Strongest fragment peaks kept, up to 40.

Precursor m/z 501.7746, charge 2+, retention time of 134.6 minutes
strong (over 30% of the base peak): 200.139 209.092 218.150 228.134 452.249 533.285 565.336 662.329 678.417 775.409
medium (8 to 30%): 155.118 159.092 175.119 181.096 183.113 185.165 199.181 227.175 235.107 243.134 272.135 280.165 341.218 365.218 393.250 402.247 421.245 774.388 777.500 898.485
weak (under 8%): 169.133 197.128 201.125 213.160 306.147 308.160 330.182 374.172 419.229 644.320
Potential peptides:
  NLLEMINR [99%]
Modifications: none
Formula: C42H75N13O13S
Theoretical neutral mass: 1001.5328 Da
Cleavages seen: 5 of 7
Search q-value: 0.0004
Source protein: Polyphosphate kinase (ppk, P0DP44)
Position in protein: 513-520
Measured neutral mass: 1001.535 Da
Residues whose order the peaks leave open: N1-L2, I6-N7
Ions assigned:
175.119: y1
402.247: y3
533.285: y4
662.329: y5
775.409: y6
228.134: b2
341.218: b3
272.135: y2-NH3
644.320: y5-H2O
452.249: b4-H2O
200.139: a2
199.181: int LL-CO
227.175: int LL
243.134: int LE
374.172: int LEM

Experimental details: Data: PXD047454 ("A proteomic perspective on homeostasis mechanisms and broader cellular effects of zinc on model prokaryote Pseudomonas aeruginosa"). The sample derives from Pseudomonas aeruginosa PAO1. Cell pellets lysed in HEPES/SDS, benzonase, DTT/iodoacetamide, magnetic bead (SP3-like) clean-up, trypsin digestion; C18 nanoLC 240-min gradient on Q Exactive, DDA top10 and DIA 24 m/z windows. The sample: material: cells; medium: M9 minimal medium; time: 16 h (mid-log phase). Enzyme: trypsin. The instrument used was Q Exactive.